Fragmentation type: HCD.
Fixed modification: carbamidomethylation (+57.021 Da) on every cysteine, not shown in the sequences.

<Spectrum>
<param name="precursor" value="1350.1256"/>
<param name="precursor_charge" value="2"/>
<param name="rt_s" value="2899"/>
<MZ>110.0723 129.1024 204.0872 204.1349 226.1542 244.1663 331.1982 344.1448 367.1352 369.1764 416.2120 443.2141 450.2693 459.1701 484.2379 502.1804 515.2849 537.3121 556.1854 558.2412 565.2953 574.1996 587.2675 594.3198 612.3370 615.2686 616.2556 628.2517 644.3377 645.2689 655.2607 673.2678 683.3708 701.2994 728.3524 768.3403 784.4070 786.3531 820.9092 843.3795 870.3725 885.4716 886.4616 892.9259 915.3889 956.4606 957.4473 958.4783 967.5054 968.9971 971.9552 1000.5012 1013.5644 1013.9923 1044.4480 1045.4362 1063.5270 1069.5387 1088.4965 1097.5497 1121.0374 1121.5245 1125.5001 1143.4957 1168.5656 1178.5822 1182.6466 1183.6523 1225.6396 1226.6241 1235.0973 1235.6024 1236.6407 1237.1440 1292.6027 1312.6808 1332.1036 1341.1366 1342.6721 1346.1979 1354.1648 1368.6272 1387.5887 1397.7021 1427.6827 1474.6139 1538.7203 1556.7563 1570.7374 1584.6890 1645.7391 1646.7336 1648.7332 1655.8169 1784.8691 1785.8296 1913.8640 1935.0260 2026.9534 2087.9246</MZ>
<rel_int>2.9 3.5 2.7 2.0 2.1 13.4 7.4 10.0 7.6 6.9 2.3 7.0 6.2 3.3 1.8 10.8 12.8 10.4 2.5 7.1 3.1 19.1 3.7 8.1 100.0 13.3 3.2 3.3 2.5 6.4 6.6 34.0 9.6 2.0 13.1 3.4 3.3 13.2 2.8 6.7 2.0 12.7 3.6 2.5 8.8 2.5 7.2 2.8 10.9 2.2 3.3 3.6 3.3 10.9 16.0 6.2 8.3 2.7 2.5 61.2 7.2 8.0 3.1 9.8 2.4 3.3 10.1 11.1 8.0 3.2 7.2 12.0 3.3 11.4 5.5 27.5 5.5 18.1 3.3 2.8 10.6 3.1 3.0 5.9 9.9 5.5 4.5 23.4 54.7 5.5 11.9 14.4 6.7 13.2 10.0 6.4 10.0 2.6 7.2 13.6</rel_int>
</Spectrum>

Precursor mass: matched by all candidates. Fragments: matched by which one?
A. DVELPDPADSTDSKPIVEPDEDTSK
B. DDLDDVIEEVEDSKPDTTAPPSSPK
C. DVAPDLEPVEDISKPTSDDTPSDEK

The answer is B, DDLDDVIEEVEDSKPDTTAPPSSPK. Matched b and y fragment ions: 3 for A, 35 for B and 1 for C.

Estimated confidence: firm
Assigned peaks: y2 = 244.17, y3 = 331.20, y5 = 515.28, y6 = 612.34, y7 = 683.37, y8 = 784.41, y9 = 885.47, y10 = 1000.50, y11 = 1097.55, y12 = 1225.64, y13 = 1312.68, y14 = 1427.68, y15 = 1556.76, y16 = 1655.82, y17 = 1784.87, y17^2+ = 892.93, y18 = 1913.86, y18^2+ = 957.45, y19 = 2026.95, y19^2+ = 1013.99, y20^2+ = 1063.53, y21^2+ = 1121.04, y23^2+ = 1235.10, y24^2+ = 1292.60, b3 = 344.14, b4 = 459.17, b5 = 574.20, b6 = 673.27, b7 = 786.35, b8 = 915.39, b9 = 1044.45, b10 = 1143.50, b12 = 1387.59, b13 = 1474.61, b19 = 2087.92, y1-H2O = 129.10, y2-H2O = 226.15, y6-H2O = 594.32, y15-H2O = 1538.72, b5-H2O = 556.19, b6-H2O = 655.26, b7-H2O = 768.34, b10-H2O = 1125.50, b14-H2O = 1584.69, a6 = 645.27, parent-H2O^2+ = 1341.14, int(PPSS) = 369.18, int(LDDV) = 443.21, y23^2+ 13C = 1235.60